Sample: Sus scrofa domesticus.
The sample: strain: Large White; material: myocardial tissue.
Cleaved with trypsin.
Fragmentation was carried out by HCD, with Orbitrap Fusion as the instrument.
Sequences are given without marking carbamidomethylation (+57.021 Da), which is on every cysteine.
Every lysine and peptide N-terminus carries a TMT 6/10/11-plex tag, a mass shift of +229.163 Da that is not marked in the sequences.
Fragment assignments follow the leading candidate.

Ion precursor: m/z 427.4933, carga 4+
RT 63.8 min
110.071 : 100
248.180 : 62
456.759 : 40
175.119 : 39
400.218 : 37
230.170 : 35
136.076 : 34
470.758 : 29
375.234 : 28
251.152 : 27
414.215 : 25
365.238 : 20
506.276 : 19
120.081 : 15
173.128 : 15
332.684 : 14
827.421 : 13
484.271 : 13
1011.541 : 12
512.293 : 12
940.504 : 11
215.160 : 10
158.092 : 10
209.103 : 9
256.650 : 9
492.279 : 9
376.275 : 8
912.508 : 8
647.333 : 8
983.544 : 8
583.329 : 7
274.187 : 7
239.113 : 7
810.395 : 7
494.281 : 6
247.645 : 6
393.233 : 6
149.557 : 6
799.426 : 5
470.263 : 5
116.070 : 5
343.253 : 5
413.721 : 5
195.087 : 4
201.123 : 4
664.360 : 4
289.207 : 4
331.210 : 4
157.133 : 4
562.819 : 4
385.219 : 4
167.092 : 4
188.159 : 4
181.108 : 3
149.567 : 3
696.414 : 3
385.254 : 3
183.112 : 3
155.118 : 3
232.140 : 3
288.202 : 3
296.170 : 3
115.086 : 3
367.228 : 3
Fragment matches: Imm-H at 110.071 | Imm-Y at 136.076 | y1-17 at 158.092 | internal-TV-28 at 173.128 | y1 at 175.119 | internal-AH-28 at 181.108 | internal-TV-18 at 183.112 | internal-TV at 201.123 | internal-AH at 209.103 | intact tag at 230.170 | internal-HT at 239.113 | y4-18^2 at 247.645 | b2^2 at 251.152 | y4^2 at 256.650 | y2 at 274.187 | b3^2 at 332.684 | y3 at 375.234 | b4^2 at 414.215 | b5^2 at 470.758 | b2-17 at 484.271 | y4-18 at 494.281 | b6^2 at 506.276 | y4 at 512.293 | b7^2 at 562.819 | y5 at 583.329 | b3-17 at 647.333 | b3 at 664.360 | y6 at 696.414 | a4 at 799.426 | b4-17 at 810.395 | b4 at 827.421 | a5 at 912.508 | b5 at 940.504 | a6 at 983.544 | b6 at 1011.541
Proposed peptide: RDYYLALAHTVR (prob. 0.99)
Theoretical neutral mass: 1705.9467 Da
Backbone bonds with an ion: 10 of 11
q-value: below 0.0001
Neutral mass: 1705.944 Da